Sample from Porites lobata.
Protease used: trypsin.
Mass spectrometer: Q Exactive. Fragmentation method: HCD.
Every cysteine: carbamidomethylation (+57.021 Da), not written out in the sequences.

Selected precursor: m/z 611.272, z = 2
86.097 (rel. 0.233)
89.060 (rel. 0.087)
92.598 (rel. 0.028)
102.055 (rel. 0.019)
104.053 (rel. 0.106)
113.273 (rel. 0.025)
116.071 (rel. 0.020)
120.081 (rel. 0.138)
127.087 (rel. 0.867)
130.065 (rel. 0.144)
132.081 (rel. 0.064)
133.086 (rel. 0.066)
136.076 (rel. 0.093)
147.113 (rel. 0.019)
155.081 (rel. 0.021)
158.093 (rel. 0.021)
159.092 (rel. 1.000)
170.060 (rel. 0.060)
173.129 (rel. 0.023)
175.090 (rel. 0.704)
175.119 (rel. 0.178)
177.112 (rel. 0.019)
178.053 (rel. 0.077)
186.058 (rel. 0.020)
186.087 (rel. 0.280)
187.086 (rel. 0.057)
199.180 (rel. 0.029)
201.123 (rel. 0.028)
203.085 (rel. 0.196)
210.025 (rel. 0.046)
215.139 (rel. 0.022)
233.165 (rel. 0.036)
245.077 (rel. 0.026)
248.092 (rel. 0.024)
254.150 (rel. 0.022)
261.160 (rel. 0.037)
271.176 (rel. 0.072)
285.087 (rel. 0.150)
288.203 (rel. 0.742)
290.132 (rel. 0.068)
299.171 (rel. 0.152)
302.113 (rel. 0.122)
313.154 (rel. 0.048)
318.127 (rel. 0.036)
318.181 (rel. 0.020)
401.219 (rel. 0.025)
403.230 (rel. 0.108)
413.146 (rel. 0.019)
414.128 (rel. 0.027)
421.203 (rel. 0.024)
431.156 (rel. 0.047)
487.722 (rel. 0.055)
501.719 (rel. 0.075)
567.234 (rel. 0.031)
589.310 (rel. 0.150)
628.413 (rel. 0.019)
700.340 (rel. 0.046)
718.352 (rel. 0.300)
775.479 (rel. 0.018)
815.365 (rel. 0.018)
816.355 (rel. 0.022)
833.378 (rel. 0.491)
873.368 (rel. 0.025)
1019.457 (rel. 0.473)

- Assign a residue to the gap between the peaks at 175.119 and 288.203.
  Delta = 113.084; match: leucine or isoleucine (L/I) (residue mass 113.084).

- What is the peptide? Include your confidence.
  * AMWDEWDLR, 0.99

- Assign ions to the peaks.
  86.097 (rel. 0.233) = immonium L/I
89.060 (rel. 0.087) = ?
92.598 (rel. 0.028) = ?
102.055 (rel. 0.019) = immonium E
104.053 (rel. 0.106) = immonium M
113.273 (rel. 0.025) = ?
116.071 (rel. 0.020) = ?
120.081 (rel. 0.138) = ?
127.087 (rel. 0.867) = ?
130.065 (rel. 0.144) = ?
132.081 (rel. 0.064) = ?
133.086 (rel. 0.066) = ?
136.076 (rel. 0.093) = ?
147.113 (rel. 0.019) = ?
155.081 (rel. 0.021) = ?
158.093 (rel. 0.021) = y1-17
159.092 (rel. 1.000) = immonium W
170.060 (rel. 0.060) = ?
173.129 (rel. 0.023) = ?
175.090 (rel. 0.704) = a2
175.119 (rel. 0.178) = y1
177.112 (rel. 0.019) = ?
178.053 (rel. 0.077) = ?
186.058 (rel. 0.020) = ?
186.087 (rel. 0.280) = ?
187.086 (rel. 0.057) = ?
199.180 (rel. 0.029) = ?
201.123 (rel. 0.028) = ?
203.085 (rel. 0.196) = b2
210.025 (rel. 0.046) = ?
215.139 (rel. 0.022) = ?
233.165 (rel. 0.036) = ?
245.077 (rel. 0.026) = int(DE)
248.092 (rel. 0.024) = ?
254.150 (rel. 0.022) = ?
261.160 (rel. 0.037) = ?
271.176 (rel. 0.072) = y2-17
285.087 (rel. 0.150) = ?
288.203 (rel. 0.742) = y2
290.132 (rel. 0.068) = int(MW-28)
299.171 (rel. 0.152) = ?
302.113 (rel. 0.122) = int(WD)
313.154 (rel. 0.048) = ?
318.127 (rel. 0.036) = int(MW)
318.181 (rel. 0.020) = ?
401.219 (rel. 0.025) = ?
403.230 (rel. 0.108) = y3
413.146 (rel. 0.019) = int(WDE-18)
414.128 (rel. 0.027) = ?
421.203 (rel. 0.024) = ?
431.156 (rel. 0.047) = int(WDE)
487.722 (rel. 0.055) = ?
501.719 (rel. 0.075) = y7-17^2
567.234 (rel. 0.031) = y8-17^2
589.310 (rel. 0.150) = y4
628.413 (rel. 0.019) = ?
700.340 (rel. 0.046) = y5-18
718.352 (rel. 0.300) = y5
775.479 (rel. 0.018) = ?
815.365 (rel. 0.018) = y6-18
816.355 (rel. 0.022) = y6-17
833.378 (rel. 0.491) = y6
873.368 (rel. 0.025) = ?
1019.457 (rel. 0.473) = y7

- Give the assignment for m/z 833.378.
  m/z 833.378, ion y6, the last 6 residues (DEWDLR), charge 1+.

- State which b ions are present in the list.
  b2.

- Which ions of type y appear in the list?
  y1, y2, y3, y4, y5, y6 and y7.